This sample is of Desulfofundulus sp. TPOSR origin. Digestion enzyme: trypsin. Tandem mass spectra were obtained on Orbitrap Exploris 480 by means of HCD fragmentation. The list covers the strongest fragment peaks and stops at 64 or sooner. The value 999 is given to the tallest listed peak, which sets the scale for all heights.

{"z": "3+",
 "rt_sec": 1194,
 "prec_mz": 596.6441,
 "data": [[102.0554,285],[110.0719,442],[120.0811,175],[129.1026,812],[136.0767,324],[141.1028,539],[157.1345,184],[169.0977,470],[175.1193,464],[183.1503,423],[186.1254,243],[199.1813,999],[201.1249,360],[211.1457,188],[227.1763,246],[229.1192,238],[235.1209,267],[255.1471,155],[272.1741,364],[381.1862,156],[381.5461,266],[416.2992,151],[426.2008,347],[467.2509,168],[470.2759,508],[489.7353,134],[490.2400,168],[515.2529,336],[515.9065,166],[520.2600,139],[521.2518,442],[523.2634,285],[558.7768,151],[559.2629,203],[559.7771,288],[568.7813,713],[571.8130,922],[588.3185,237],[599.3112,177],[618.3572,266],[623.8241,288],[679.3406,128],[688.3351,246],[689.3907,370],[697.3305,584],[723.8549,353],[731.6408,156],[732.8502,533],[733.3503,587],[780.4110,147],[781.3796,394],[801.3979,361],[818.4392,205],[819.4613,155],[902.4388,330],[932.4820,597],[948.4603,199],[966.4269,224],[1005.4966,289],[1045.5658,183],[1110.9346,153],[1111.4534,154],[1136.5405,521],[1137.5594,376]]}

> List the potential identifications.
LLPAGAEPHTW(ox)EPTPR
Confidence: 0.90

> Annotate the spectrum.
{"immonium E": 102.0554, "immonium H": 110.0719, "y1": 175.1193, "a2": 199.1813, "b2": 227.1763, "y2-NH3": 255.1471, "y2": 272.1741, "PAGAE internal": 426.2008, "y4": 470.2759, "y8 2+": 520.2600, "y14 3+": 521.2518, "y9-H2O 2+": 559.7771, "y9 2+": 568.7813, "y5": 599.3112, "y12-H2O 2+": 688.3351, "y12 2+": 697.3305, "y13-H2O 2+": 723.8549, "y13 2+": 732.8502, "y13 2+ isotope": 733.3503, "y14 2+": 781.3796, "y6": 801.3979, "y7": 902.4388, "y9": 1136.5405}